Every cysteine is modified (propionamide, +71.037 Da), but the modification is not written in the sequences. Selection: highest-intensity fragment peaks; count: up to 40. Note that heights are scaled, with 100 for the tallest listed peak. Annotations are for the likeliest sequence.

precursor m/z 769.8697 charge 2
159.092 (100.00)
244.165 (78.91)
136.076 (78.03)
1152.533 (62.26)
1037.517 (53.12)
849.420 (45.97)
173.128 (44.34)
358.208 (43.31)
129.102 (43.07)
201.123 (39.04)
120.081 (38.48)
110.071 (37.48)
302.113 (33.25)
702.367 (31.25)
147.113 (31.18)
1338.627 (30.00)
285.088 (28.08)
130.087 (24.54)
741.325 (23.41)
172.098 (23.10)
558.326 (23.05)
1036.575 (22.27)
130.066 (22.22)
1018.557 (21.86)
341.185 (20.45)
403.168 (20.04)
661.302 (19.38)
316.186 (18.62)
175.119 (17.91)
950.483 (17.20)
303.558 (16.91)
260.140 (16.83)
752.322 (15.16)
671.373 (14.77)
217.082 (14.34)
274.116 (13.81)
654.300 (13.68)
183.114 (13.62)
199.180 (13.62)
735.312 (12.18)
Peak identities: 147.113 -> y1 +K; 244.165 -> y2 +P; 358.208 -> y3 +N; 702.367 -> y6 +CAV; 849.420 -> y7 +F; 950.483 -> y8 +T; 1037.517 -> y9 +S; 1152.533 -> y10 +D; 1338.627 -> y11 +W; 201.123 -> b2 +VT; 129.102 -> y1-H2O; 130.087 -> y1-NH3; 341.185 -> y3-NH3; 661.302 -> y11-NH3++; 183.114 -> b2-H2O; 173.128 -> a2; 302.113 -> internal WD; 120.081 -> immonium F; 159.092 -> immonium W
Proposed sequence: VTWDSTFCAVNPK (99%)
Modifications: only the fixed ones
Chemical formula: C69H103N17O21S
Calculated monoisotopic mass: 1537.7235 Da
Bonds covered: 9 of 12
Source protein: Coronin (CORO1B, H7BWW0)
Position in protein: 33-45
Organism: Bos taurus
Neutral mass: 1537.725 Da

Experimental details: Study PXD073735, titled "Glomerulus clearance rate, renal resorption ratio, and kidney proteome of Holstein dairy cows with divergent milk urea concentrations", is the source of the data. This sample is of Bos taurus origin. Experimental condition: strain: German Holstein; material: kidney cortex and medulla; medium: total mixed ration, 15% crude protein. Protein cleavage by trypsin. Instrument of acquisition: Q Exactive HF.